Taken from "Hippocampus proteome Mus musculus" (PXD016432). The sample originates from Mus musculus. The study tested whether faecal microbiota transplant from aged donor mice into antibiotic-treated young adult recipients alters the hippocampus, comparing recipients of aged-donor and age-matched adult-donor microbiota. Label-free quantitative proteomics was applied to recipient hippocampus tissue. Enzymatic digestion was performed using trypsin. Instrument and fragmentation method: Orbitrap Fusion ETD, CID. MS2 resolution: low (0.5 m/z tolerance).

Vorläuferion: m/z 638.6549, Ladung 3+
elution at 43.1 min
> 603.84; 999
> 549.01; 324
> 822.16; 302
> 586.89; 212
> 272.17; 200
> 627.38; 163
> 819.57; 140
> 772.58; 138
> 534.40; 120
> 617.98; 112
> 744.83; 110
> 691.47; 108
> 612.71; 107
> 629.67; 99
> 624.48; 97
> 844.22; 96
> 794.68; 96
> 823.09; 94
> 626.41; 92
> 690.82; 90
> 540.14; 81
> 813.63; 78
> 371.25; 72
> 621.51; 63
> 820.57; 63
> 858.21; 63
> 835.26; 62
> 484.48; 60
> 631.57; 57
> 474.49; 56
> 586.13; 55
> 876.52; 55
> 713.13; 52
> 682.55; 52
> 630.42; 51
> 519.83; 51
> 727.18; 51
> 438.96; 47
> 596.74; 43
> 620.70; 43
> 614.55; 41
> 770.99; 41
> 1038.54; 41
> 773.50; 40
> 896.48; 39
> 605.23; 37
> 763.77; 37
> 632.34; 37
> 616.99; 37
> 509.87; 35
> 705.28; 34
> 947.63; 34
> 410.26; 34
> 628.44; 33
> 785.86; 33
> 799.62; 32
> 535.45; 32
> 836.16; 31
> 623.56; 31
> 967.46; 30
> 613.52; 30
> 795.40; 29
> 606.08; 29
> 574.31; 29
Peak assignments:
272.17 y2
371.25 y3
474.49 y8^2+
509.87 y9^2+
534.40 y4
535.45 y4 isotope
574.31 y10^2+
631.57 y11^2+
690.82 b12^2+
713.13 y12^2+
772.58 b13^2+
794.68 y13^2+
819.57 y6
820.57 y6 isotope
822.16 b14^2+
844.22 y14^2+
876.52 y7
896.48 b7
947.63 y8
967.46 b8
1038.54 b9
Assignment: INVYYNEAAGNK(carb)YVPR
Match probability: 90%
Modified residues: carbamylation on K12; Error: -0.2 ppm; Share of listed intensity explained: 31%; Backbone bonds with an ion: 12 of 15; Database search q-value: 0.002; Taxon: Mus musculus; Precursor neutral mass: 1912.943 Da; Order taken from the database: I1-N2, N11-K12, P15-R16